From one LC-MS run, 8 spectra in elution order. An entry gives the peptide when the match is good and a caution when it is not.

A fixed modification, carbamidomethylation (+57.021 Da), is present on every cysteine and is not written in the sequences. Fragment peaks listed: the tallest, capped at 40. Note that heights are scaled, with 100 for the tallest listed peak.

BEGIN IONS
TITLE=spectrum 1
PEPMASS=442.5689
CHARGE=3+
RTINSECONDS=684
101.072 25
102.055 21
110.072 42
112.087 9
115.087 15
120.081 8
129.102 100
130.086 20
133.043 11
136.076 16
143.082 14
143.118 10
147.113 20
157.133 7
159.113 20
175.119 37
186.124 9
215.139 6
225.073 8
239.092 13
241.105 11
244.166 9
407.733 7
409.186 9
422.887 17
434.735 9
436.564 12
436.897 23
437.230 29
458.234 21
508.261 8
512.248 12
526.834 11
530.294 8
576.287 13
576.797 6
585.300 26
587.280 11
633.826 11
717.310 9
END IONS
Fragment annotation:
175.119  y1
458.234  y4
407.733  y7^2
585.300  y10^2
512.248  b4
434.735  b7^2
576.287  b10^2
576.797  y10-17^2
436.564  precursor-18^3
436.897  precursor-17^3
102.055  imm E
112.087  imm R-17
437.230  precursor-17^3 isotope
ID: RPEEVTRPGER
Match probability: 0.65
Alternatives: nothing close

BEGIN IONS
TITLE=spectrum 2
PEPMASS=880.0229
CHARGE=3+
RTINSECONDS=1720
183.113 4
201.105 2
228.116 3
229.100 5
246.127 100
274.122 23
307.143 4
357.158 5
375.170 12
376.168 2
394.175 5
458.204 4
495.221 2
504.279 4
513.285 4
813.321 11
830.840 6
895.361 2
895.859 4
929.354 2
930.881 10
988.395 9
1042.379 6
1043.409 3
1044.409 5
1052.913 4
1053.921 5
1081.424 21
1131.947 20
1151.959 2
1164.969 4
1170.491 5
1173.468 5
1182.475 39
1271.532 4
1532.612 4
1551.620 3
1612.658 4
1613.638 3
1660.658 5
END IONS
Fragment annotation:
307.143  y2
394.175  y3
495.221  y4
813.321  y7
1170.491  y10
1271.532  y11
1532.612  y13
1660.658  y15
830.840  y15^2
895.361  y16^2
930.881  y17^2
988.395  y18^2
1052.913  y19^2
1081.424  y20^2
1131.947  y21^2
1182.475  y22^2
274.122  b2
375.170  b3
376.168  y3-18
1044.409  y19-17^2
1173.468  y22-18^2
357.158  b3-18
458.204  b4-18
246.127  a2
895.859  y16^2 isotope
ID: CITTGEDAEGACTTKNDGTCTSCK selected as M+1
Match probability: 0.99
Alternatives: nothing close
Residues the ladder does not order: C1-I2, G10-A11, C12-T13, K15-D17, G18-C20, C23-K24

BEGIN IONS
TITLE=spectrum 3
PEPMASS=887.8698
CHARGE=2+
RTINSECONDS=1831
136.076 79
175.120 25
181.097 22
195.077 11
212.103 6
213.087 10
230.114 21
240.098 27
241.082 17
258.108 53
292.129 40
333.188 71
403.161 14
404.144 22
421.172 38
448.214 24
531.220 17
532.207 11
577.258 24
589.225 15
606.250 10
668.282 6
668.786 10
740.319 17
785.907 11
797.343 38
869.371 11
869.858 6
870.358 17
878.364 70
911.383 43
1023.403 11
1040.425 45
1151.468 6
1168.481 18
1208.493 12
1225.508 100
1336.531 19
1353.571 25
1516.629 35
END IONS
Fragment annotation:
175.120  y1
333.188  y3
448.214  y4
577.258  y5
740.319  y6
797.343  y7
911.383  y8
1040.425  y9
1168.481  y10
1225.508  y11
1353.571  y12
1516.629  y13
258.108  b2
421.172  b3
606.250  b5
1023.403  y9-17
1151.468  y10-17
1208.493  y11-17
1336.531  y12-17
668.282  y12-18^2
240.098  b2-18
241.082  b2-17
403.161  b3-18
404.144  b3-17
531.220  b4-18
532.207  b4-17
589.225  b5-17
230.114  a2
878.364  precursor-18^2
292.129  int(YQ)
136.076  imm Y
668.786  y12-18^2 isotope
ID: QEYQGQENGYEDGTR selected as M+1
Match probability: 0.99
Alternatives: nothing close
Organism: Giardia intestinalis
Residues the ladder does not order: Q1-E2, G13-T14

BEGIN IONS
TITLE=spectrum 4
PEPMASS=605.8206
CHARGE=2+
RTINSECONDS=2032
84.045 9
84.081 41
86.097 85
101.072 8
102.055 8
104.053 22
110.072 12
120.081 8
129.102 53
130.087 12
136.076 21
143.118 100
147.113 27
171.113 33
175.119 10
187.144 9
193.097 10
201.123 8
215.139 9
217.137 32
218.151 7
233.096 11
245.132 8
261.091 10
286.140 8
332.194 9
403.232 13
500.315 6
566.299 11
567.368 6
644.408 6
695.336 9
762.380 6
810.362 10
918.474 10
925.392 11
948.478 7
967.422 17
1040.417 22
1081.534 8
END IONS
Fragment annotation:
147.113  y1
644.408  y6
918.474  y8
1081.534  y9
129.102  y1-18
130.087  y1-17
84.081  imm K-17
86.097  imm L/I
136.076  imm Y
ID: KYNCPLSSIK selected as M+1
Match probability: 0.85
Alternatives: nothing close
Organism: Giardia intestinalis
Residues the ladder does not order: N3-C4, P5-I9

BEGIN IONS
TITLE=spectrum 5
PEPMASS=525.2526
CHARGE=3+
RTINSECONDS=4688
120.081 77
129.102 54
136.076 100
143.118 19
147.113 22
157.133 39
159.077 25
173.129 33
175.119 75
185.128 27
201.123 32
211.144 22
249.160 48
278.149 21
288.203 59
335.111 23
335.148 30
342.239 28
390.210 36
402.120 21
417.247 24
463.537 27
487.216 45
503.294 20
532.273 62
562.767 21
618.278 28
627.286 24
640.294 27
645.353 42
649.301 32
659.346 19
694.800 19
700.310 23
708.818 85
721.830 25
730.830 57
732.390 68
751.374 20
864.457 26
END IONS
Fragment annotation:
175.119  y1
288.203  y2
649.301  y10^2
730.830  y11^2
640.294  y10-18^2
721.830  y11-18^2
249.160  a2
136.076  imm Y
ID: IYELEEETQILR + a calcium ion in place of two protons (+37.947 Da) (site open)
Match probability: 0.30
Alternatives: nothing close

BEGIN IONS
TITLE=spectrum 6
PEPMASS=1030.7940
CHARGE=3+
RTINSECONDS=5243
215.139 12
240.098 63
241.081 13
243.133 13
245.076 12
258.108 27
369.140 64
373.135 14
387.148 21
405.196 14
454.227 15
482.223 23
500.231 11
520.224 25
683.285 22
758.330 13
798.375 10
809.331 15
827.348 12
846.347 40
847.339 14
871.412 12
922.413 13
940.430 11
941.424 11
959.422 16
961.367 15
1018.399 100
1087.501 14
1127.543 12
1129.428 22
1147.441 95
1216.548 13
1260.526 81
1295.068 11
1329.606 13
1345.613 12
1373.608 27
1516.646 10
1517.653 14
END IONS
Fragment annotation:
405.196  y3
520.224  y4
683.285  y5
846.347  y6
961.367  y7
1018.399  y8
1147.441  y9
1260.526  y10
1373.608  y11
1295.068  y21^2
258.108  b2
387.148  b3
500.231  b4
1129.428  y9-18
240.098  b2-18
241.081  b2-17
369.140  b3-18
482.223  b4-18
827.348  b7-18
940.430  b8-18
215.139  int(TL)
243.133  int(EI)
245.076  int(ED)
373.135  int(EQD)
ID: EQEIEDTLKEQDEQLLEGDYYDEEK selected as M+2
Match probability: 0.99
Alternatives: nothing close
Organism: Giardia intestinalis
Residues the ladder does not order: E1-Q2, E5-Q14, E23-K25

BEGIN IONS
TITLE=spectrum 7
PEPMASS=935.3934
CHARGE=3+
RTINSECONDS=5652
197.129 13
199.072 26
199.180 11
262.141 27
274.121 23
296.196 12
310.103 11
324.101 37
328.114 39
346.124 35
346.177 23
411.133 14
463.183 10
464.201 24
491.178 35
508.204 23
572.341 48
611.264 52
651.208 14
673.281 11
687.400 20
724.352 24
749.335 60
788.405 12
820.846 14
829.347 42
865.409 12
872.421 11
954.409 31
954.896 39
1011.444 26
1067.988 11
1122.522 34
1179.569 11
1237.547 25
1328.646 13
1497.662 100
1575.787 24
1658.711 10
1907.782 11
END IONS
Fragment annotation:
262.141  y2
464.201  y4
611.264  y5
724.352  y6
1122.522  y9
1237.547  y10
1497.662  y12
749.335  y12^2
829.347  y13^2
1907.782  y15
954.409  y15^2
346.124  b3
820.846  y13-17^2
199.072  b2-18
328.114  b3-18
491.178  b4-18
651.208  b5-18
274.121  int(CL)
324.101  int(YC)
411.133  int(SYC)
ID: ESEYCLISYCPYDNHFIFSDDK selected as M+2
Match probability: 0.90
Alternatives: nothing close
Organism: Giardia intestinalis
Residues the ladder does not order: E1-E3, Y4-I7, S8-Y9, P11-Y12, N14-F16, S19-D20, D21-K22

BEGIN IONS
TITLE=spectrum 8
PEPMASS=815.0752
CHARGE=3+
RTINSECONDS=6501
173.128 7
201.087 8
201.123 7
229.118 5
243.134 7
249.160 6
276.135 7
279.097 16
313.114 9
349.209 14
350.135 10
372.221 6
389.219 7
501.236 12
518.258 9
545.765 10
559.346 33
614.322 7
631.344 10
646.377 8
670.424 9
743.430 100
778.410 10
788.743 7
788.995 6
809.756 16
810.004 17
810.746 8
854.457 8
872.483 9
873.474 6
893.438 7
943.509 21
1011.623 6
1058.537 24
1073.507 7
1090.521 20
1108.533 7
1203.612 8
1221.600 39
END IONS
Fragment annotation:
349.209  y3
559.346  y5
646.377  y6
743.430  y7
372.221  y7^2
943.509  y9
1058.537  y10
276.135  b2
389.219  b3
518.258  b4
631.344  b5
778.410  b6
893.438  b7
1108.533  b9
854.457  y8-18
501.236  b4-17
614.322  b5-17
1090.521  b9-18
1203.612  b10-18
1221.600  precursor^2
173.128  int(SI-28)
201.087  int(AE)
201.123  int(SI)
243.134  int(LE)
279.097  int(YD)
350.135  int(YDA)
ID: QFLELFDQSIYDAEPSPITTK selected as M+1
Match probability: 0.99
Alternatives: nothing close
Organism: Giardia intestinalis
Residues the ladder does not order: Q1-F2, Q8-S9, I10-Y11, A13-E14, P17-I18, T19-K21

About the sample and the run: The sample originates from Giardia lamblia ATCC 50803. Trophozoites grown to 80% confluence in TYI-S-33, PBS-washed pellets lysed in octyl glucopyranoside/6 M urea, reduced, alkylated, on-filter trypsin digest; label-free 150 min C18 reversed-phase gradient on Q Exactive Plus Orbitrap. Sample conditions: material: trophozoite cells; medium: TYI-S-33; strain: WB-C6; genotype: parental, metronidazole sensitive. Digest: trypsin. The fragmentation method was HCD, and the measurements were made on Q Exactive Plus.